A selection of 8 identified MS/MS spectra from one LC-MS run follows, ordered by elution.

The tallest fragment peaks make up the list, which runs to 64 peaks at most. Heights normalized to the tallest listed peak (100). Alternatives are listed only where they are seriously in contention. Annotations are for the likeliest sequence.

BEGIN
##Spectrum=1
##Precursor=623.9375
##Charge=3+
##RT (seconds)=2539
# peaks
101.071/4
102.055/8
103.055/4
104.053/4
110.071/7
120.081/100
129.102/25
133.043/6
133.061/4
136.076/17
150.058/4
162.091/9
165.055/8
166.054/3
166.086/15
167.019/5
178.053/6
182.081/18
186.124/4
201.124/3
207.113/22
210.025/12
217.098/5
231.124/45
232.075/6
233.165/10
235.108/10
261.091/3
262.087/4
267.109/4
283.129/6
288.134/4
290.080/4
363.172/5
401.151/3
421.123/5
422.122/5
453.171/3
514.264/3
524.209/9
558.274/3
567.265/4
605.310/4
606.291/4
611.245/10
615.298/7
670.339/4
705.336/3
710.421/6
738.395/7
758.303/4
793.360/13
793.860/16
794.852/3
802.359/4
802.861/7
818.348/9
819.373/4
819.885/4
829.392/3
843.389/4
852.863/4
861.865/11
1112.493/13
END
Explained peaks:
- 182.081: y1 +Y
- 283.129: y2 +T
- 1112.493: y9
- 818.348: y14^2
- 861.865: y15^2 +S
- 235.108: b2 +FS
- 758.303: b7
- 852.863: y15-H2O^2
- 217.098: b2-H2O
- 288.134: b3-H2O
- 207.113: a2
- 262.087: C[Carbamidomethyl]T internal
- 267.109: HE internal
- 290.080: EC[Carbamidomethyl] internal
- 453.171: ADHE internal
- 670.339: PESKVE internal
- 102.055: imm E
- 110.071: imm H
- 120.081: imm F
- 133.043: imm C(cam)
- 136.076: imm Y
Possible identities:
  FSAADHEPESKVEC[Carbamidomethyl]TY (fairly confident, 90%)
Elemental formula: C80H116N20O30S
Share of listed intensity explained: 46%
Species: Homo sapiens
Measured neutral mass: 1868.791 Da

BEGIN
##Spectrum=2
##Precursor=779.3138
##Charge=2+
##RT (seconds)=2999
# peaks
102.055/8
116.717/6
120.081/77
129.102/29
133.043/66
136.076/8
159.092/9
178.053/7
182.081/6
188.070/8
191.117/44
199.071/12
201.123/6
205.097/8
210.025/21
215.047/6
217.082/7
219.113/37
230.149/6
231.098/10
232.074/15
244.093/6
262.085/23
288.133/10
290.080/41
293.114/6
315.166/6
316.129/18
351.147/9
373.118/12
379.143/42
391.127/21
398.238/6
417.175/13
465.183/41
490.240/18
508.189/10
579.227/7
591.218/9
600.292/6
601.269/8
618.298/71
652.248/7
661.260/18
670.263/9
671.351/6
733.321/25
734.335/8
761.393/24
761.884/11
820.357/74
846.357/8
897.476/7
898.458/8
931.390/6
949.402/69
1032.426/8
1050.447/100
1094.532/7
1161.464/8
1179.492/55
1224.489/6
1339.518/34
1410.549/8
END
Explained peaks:
- 205.097: y1 +W
- 490.240: y3 +RE
- 618.298: y4 +Q
- 733.321: y5 +D
- 820.357: y6 +S
- 949.402: y7 +E
- 1050.447: y8 +T
- 1179.492: y9 +E
- 1339.518: y10 +C[Carbamidomethyl]
- 670.263: y10^2
- 1410.549: y11 +A
- 219.113: b2 +FA
- 379.143: b3 +C[Carbamidomethyl]
- 508.189: b4 +E
- 1224.489: b10
- 316.129: y2-H2O
- 600.292: y4-H2O
- 601.269: y4-NH3
- 931.390: y7-H2O
- 1032.426: y8-H2O
- 661.260: y10-H2O^2
- 591.218: b5-H2O
- 191.117: a2
- 351.147: a3
- 199.071: ES-H2O internal
- 217.082: ES internal
- 231.098: ET internal
- 232.074: AC[Carbamidomethyl] internal
- 244.093: DQ internal
- 262.085: C[Carbamidomethyl]E-CO internal
- 290.080: C[Carbamidomethyl]E internal
- 373.118: C[Carbamidomethyl]ET-H2O internal
- 391.127: C[Carbamidomethyl]ET internal
- 102.055: imm E
- 120.081: imm F
- 133.043: imm C(cam)
- 159.092: imm W
Possible identities:
  FAC[Carbamidomethyl]ETESDQREW (confident, 99%)
Elemental formula: C65H92N18O25S
Share of listed intensity explained: 78%
Species: Homo sapiens
Measured neutral mass: 1556.613 Da

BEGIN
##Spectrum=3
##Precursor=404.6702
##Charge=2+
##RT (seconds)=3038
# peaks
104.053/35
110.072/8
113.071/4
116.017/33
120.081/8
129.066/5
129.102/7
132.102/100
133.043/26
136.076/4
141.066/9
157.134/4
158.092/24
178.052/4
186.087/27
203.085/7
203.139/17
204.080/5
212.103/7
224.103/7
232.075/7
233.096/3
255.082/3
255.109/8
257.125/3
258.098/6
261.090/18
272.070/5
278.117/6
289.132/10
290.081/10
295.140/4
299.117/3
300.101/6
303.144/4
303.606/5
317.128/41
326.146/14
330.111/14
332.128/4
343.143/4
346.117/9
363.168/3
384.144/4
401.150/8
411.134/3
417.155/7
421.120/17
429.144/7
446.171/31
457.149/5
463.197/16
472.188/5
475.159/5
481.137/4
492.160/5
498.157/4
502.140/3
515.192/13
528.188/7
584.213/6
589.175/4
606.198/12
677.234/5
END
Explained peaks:
- 132.102: y1 +L
- 203.139: y2 +A
- 363.168: y3 +C[Carbamidomethyl]
- 186.087: b2 +NA
- 317.128: b3 +M
- 446.171: b4 +E
- 606.198: b5 +C[Carbamidomethyl]
- 677.234: b6 +A
- 299.117: b3-H2O
- 300.101: b3-NH3
- 429.144: b4-NH3
- 589.175: b5-NH3
- 158.092: a2
- 289.132: a3
- 203.085: AM internal
- 204.080: C[Carbamidomethyl]A-CO internal
- 232.075: C[Carbamidomethyl]A internal
- 233.096: ME-CO internal
- 261.090: ME internal
- 272.070: EC[Carbamidomethyl]-H2O internal
- 290.081: EC[Carbamidomethyl] internal
- 332.128: AME internal
- 421.120: MEC[Carbamidomethyl] internal
- 492.160: AMEC[Carbamidomethyl] internal
- 104.053: imm M
- 133.043: imm C(cam)
Possible identities:
  NAMEC[Carbamidomethyl]AL (confident, 99%)
Elemental formula: C31H53N9O12S2
Share of listed intensity explained: 62%
Species: Homo sapiens
Measured neutral mass: 807.326 Da

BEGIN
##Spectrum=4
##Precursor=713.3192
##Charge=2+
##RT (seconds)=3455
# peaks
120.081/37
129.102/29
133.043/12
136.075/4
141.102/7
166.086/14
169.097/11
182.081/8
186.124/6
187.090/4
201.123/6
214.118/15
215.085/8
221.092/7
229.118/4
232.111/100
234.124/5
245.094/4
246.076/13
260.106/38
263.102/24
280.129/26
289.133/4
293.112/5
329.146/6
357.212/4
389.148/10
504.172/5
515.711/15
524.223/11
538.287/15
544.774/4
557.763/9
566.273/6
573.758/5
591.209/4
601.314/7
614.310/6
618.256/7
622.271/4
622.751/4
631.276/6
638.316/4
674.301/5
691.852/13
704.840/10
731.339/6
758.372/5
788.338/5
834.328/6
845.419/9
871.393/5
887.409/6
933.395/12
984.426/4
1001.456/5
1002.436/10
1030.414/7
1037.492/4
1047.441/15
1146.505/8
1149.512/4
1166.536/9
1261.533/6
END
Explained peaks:
- 166.086: y1 +F
- 280.129: y2 +N
- 1037.492: y9
- 1166.536: y10 +E
- 260.106: b2 +C[Carbamidomethyl]V
- 389.148: b3 +E
- 504.172: b4 +D
- 591.209: b5 +S
- 834.328: b7 +KD
- 933.395: b8 +V
- 1047.441: b9 +N
- 524.223: b9^2
- 1146.505: b10 +V
- 573.758: b10^2
- 263.102: y2-NH3
- 1149.512: y10-NH3
- 1030.414: b9-NH3
- 515.711: b9-NH3^2
- 622.271: b11-NH3^2
- 133.043: a1
- 232.111: a2
- 186.124: VN-CO internal
- 201.123: VE-CO internal
- 214.118: VN internal
- 229.118: VE internal
- 329.146: DVN internal
- 120.081: imm F
Possible identities:
  C[Carbamidomethyl]VEDSKDVNVNF (confident, 99%)
Elemental formula: C59H92N16O23S
Share of listed intensity explained: 60%
Species: Homo sapiens
Measured neutral mass: 1424.624 Da

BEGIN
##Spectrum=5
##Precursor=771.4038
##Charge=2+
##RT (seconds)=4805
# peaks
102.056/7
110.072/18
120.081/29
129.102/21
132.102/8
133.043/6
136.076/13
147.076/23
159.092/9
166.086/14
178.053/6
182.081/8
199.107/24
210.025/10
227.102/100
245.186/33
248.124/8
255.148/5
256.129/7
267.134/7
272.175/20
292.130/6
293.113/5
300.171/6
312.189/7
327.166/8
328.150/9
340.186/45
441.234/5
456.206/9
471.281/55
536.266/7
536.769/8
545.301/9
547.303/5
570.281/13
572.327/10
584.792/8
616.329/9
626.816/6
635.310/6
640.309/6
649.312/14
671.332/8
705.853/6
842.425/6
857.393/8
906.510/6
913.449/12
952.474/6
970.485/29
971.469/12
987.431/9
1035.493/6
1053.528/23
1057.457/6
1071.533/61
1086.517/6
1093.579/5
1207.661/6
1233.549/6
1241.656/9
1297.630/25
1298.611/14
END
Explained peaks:
- 132.102: y1 +L
- 245.186: y2 +L
- 471.281: y4 +PE
- 572.327: y5 +T
- 256.129: b3 +TGP
- 327.166: b4 +A
- 456.206: b5 +E
- 671.332: b7 +SK
- 857.393: b9 +GE
- 970.485: b10 +I
- 1071.533: b11 +T
- 536.266: b11^2
- 584.792: b12^2 +P
- 1297.630: b13 +E
- 649.312: b13^2
- 705.853: b14^2 +L
- 952.474: b10-H2O
- 1053.528: b11-H2O
- 640.309: b13-H2O^2
- 312.189: ITP internal
- 328.150: TPE internal
- 340.186: PEL internal
- 441.234: EITP internal
- 102.056: imm E
- 536.769: b11^2 isotope
Possible identities:
  TGPAESKGEITPELL (confident, 98%)
Elemental formula: C67H112N16O25
Share of listed intensity explained: 46%
Species: Homo sapiens
Measured neutral mass: 1540.793 Da

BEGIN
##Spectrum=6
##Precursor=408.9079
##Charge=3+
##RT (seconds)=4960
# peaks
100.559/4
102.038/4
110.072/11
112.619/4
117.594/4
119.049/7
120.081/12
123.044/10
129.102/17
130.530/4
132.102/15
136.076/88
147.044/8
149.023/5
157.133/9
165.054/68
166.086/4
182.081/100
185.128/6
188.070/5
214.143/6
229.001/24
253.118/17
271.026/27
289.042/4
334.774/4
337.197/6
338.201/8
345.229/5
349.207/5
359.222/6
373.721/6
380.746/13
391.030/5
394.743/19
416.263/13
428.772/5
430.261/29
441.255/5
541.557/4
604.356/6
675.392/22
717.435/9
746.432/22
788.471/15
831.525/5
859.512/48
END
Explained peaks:
- 182.081: y1 +Y
- 253.118: y2 +A
- 337.197: b3 +KHA
- 604.356: b6 +PGL
- 717.435: b7 +I
- 359.222: b7^2
- 788.471: b8 +A
- 394.743: b8^2
- 859.512: b9 +A
- 430.261: b9^2
- 157.133: IA-CO internal
- 185.128: IA internal
- 110.072: imm H
- 136.076: imm Y
Possible identities:
  KHAPGLIAALAY (confident, 99%)
Elemental formula: C58H93N15O14
Share of listed intensity explained: 51%
Species: Homo sapiens
Measured neutral mass: 1223.702 Da

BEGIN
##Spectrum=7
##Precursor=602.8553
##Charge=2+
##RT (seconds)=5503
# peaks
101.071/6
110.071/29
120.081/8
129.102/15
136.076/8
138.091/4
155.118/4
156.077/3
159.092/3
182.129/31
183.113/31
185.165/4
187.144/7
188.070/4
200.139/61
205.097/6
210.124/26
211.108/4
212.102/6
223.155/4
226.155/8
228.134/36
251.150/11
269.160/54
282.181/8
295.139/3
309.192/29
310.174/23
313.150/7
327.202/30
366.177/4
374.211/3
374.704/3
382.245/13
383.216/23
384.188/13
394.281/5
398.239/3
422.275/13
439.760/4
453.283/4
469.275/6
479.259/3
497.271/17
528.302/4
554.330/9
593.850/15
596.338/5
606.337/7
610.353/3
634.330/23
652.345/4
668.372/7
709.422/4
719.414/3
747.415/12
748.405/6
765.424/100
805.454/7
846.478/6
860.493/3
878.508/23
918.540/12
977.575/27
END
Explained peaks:
- 269.160: y2 +HL
- 382.245: y3 +L
- 453.283: y4 +A
- 554.330: y5 +T
- 668.372: y6 +N
- 765.424: y7 +P
- 383.216: y7^2
- 878.508: y8 +L
- 439.760: y8^2
- 977.575: y9 +V
- 228.134: b2 +QV
- 327.202: b3 +V
- 251.150: y2-H2O
- 747.415: y7-H2O
- 748.405: y7-NH3
- 374.211: y7-H2O^2
- 374.704: y7-NH3^2
- 860.493: y8-H2O
- 210.124: b2-H2O
- 211.108: b2-NH3
- 309.192: b3-H2O
- 310.174: b3-NH3
- 422.275: b4-H2O
- 805.454: b8-H2O
- 918.540: b9-H2O
- 528.302: b10-H2O^2
- 101.071: a1
- 200.139: a2
- 593.850: prec-H2O^2
- 212.102: PN internal
- 295.139: PNT-H2O internal
- 313.150: PNT internal
- 384.188: PNTA internal
- 497.271: PNTAL internal
- 634.330: PNTALH internal
- 110.071: imm H
Possible identities:
  QVVLPNTALHL (confident, 99%)
Elemental formula: C55H93N15O15
Share of listed intensity explained: 77%
Species: Homo sapiens
Measured neutral mass: 1203.696 Da

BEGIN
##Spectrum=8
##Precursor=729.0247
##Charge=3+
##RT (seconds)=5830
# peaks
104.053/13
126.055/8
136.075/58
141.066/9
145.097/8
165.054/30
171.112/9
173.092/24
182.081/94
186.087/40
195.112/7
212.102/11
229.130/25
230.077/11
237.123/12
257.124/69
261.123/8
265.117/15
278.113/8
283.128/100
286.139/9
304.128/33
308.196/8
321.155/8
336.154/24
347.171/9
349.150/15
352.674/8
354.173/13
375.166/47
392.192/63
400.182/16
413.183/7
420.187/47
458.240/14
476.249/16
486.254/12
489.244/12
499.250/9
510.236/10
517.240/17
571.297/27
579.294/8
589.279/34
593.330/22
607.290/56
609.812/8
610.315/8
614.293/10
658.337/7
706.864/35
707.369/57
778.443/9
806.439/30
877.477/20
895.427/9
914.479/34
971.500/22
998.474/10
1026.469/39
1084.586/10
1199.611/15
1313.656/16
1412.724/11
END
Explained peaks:
- 182.081: y1 +Y
- 283.128: y2 +T
- 186.087: b3 +GGA
- 257.124: b4 +A
- 420.187: b5 +Y
- 517.240: b6 +P
- 614.293: b7 +P
- 895.427: b10 +PPS
- 1026.469: b11 +M
- 265.117: y2-H2O
- 336.154: y3-H2O
- 229.130: a4
- 392.192: a5
- 489.244: a6
- 998.474: a11
- 286.139: GLD internal
- 308.196: PPI internal
- 400.182: GLDN internal
- 413.183: PPSM internal
- 476.249: PPPPS internal
- 510.236: PPPSM internal
- 593.330: PPIGLD internal
- 607.290: PPPPSM internal
- 610.315: PIGLDN internal
- 104.053: imm M
- 136.075: imm Y
Possible identities:
  GGAAYPPPPSMPPIGLDNVATY (fairly confident, 90%)
Elemental formula: C100H149N23O30S
Share of listed intensity explained: 55%
Species: Homo sapiens
Measured neutral mass: 2184.052 Da

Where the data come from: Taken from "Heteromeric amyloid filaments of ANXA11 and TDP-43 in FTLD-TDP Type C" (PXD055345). The sample comes from Homo sapiens. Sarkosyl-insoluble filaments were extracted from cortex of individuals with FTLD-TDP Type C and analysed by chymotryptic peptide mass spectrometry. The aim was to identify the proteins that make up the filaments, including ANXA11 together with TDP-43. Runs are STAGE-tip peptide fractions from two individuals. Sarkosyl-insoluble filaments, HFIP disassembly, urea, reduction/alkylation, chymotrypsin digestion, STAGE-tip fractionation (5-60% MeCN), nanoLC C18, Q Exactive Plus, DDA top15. Conditions of this sample: material: prefrontal cortex, sarkosyl-insoluble filament extract; clinical group: FTLD-TDP type C; extract: sarkosyl-insoluble, chymotrypsin digest; fraction: 1. Proteolysis: chymotrypsin. Fragmentation by HCD; spectra measured on Q Exactive Plus.